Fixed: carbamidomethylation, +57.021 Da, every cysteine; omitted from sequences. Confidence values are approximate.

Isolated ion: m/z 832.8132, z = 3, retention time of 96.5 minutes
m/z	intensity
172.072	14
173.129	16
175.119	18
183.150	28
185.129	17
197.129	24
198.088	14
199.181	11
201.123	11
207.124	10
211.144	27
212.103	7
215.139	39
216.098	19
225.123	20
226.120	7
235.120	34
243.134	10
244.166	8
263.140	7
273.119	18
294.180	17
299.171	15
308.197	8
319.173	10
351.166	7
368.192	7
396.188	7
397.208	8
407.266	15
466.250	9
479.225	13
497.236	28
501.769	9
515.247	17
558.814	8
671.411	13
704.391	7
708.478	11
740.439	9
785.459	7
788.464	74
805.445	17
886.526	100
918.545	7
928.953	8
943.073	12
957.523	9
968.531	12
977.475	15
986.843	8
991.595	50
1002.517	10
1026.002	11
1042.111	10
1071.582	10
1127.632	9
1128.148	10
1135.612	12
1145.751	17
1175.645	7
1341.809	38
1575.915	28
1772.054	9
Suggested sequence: ELGNTPIPVPHPVARPLLGMLFK
Certainty: 99%
Modifications: none
Elemental formula: C117H190N30O28S
Cleavages seen: 11 of 22
From protein: UDP-glucose 4-epimerase (MXAN_1947, Q1DAY8)
Residues: 238-260
Protein's organism: Myxococcus xanthus
Neutral mass: 2495.418 Da
Residues whose order the peaks leave open: E1-L2, G3-N4, P8-V9, P10-H11, P12-R15, P16-M20
Interpreted peaks:
294.180 → y2
407.266 → y3
918.545 → y8
1341.809 → y12
671.411 → y12^2
1575.915 → y14
788.464 → y14^2
1772.054 → y16
886.526 → y16^2
943.073 → y17^2
991.595 → y18^2
1042.111 → y19^2
1127.632 → y21^2
243.134 → b2
515.247 → b5
1175.645 → b22^2
225.123 → b2-H2O
396.188 → b4-H2O
497.236 → b5-H2O
215.139 → a2
172.072 → internal GN
183.150 → internal PI-CO
197.129 → internal PV
198.088 → internal NT-H2O
207.124 → internal PH-CO
211.144 → internal PI
216.098 → internal NT
235.120 → internal PH
273.119 → internal GNT
308.197 → internal PIP

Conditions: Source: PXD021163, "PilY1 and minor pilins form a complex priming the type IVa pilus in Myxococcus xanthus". The analysed material came from Myxococcus xanthus DK 1622. Cells lysed in 2% SLS at 95 °C, reduced (TCEP), alkylated (iodoacetamide), acetone precipitated, trypsin digested, C18 desalted; nanoLC C18 120 min gradient on Q Exactive Plus, data-dependent MS/MS, label-free quantification (iBAQ). Sample details: strain: DK1622 derivative. The digest was prepared with trypsin.